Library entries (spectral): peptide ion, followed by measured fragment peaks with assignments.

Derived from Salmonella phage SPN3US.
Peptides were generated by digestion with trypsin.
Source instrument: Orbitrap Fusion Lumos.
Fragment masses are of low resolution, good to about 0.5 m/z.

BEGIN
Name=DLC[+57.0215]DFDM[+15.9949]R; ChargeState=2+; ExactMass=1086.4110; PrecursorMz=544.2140
110.09	0.04;
120.14	0.04 "immonium F";
129.16	0.07;
133.09	0.25;
136.15	0.17;
141.18	0.11;
143.26	0.04;
147.12	0.04;
157.13	0.07 "y1-H2O+";
169.11	0.11;
171.25	0.05;
175.17	0.09 "y1+";
183.26	0.08;
185.20	0.06;
193.22	0.06;
201.19	1.00 "a2+";
228.20	0.05;
229.17	0.15 "b2+";
242.25	0.06;
246.17	0.06;
256.18	0.09;
257.20	0.04;
258.20	0.25;
259.15	0.04;
266.22	0.06;
275.19	0.04;
276.16	0.10;
284.22	0.04;
322.20	0.24 "y2+";
325.15	0.04;
327.25	0.05;
341.24	0.05;
373.20	0.06;
378.25	0.04;
389.24	0.09 "b3+";
396.24	0.10;
398.23	0.05;
412.27	0.14;
414.23	0.13;
421.33	0.06;
430.20	0.12 "y6++";
437.28	0.09 "y3+";
511.35	0.05;
520.28	0.15;
526.41	0.07;
527.34	0.04;
535.48	0.04;
538.21	0.04;
564.32	0.06;
582.33	0.15;
583.28	0.05;
584.29	0.19 "y4+";
598.38	0.10;
635.31	0.27;
699.31	0.25 "y5+";
729.41	0.10;
730.51	0.04;
738.48	0.04;
795.34	0.42;
796.36	0.05;
859.34	0.27 "y6+";
892.50	0.04;
949.49	0.12;
950.50	0.07
END
Confidence: near certain, 99%

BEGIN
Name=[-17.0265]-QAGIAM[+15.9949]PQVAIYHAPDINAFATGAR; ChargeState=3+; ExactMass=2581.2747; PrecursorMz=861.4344
110.15	0.14 "immonium H";
120.16	0.11 "immonium F";
129.25	0.10;
136.13	0.30 "immonium Y";
138.07	0.17;
143.24	0.23;
157.10	0.10 "y1-H2O+";
159.16	0.13;
171.12	0.10;
175.18	0.14 "y1+";
183.19	0.11 "b2+";
185.10	0.22;
213.13	0.09;
226.19	0.28;
244.20	0.10;
249.16	0.26;
272.24	0.13;
277.16	0.16;
284.21	0.10;
297.18	0.10;
301.26	0.13;
325.20	1.00 "a4+";
326.20	0.18;
353.22	0.85 "b4+";
354.21	0.13 "b4+ iso1";
355.24	0.09;
359.26	0.11;
389.23	0.10;
396.24	0.35 "a5+";
424.23	0.93 "b5+";
425.18	0.18 "b5+ iso1";
440.30	0.11;
487.31	0.10;
509.36	0.13;
529.26	0.12;
543.26	0.09 "a6+";
556.33	0.12;
571.33	0.15 "b6+";
582.47	0.10;
644.53	0.10;
657.38	0.22;
658.38	0.15;
671.41	0.10;
672.38	0.13;
679.71	0.11;
752.80	0.18;
788.52	0.22;
789.48	0.09;
797.45	0.09;
808.72	0.09;
844.52	0.11 "y16++";
852.86	0.10;
880.51	0.19;
894.43	0.14;
901.44	0.13;
920.53	0.20 "y9+";
988.55	0.25;
989.64	0.13;
1006.89	0.69 "y19++";
1080.51	0.14;
1132.61	0.51 "y11+";
1133.54	0.30 "y11+ iso1";
1203.63	0.20 "y12+";
1204.61	0.09
END
Confidence: near certain, 99%